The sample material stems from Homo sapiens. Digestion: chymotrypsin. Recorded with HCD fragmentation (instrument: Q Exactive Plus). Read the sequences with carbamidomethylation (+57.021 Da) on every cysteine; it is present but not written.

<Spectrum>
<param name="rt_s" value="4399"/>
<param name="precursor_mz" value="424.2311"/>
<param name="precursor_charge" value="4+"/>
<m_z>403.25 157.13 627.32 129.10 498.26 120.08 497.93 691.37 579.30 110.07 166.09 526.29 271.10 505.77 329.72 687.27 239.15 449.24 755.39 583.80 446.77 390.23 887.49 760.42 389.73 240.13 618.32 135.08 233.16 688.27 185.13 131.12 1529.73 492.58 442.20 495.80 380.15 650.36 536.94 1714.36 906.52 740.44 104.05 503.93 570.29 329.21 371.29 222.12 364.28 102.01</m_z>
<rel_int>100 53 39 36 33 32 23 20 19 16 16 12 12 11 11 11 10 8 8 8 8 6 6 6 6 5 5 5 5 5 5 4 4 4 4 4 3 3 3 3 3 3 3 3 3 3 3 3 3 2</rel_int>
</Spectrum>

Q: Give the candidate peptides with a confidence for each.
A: AIQKSDMDLRRTLF
Probability correct: 0.99

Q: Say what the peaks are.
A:
y6(2+)	403.25
a2	157.13
y10(2+)	627.32
imm F	120.08
y11(2+)	691.37
y1	166.09
y8(2+)	526.29
y12(2+)	755.39
y9(2+)	583.80
y10-H2O(2+)	618.32
b2	185.13
imm M	104.05
y12(3+)	503.93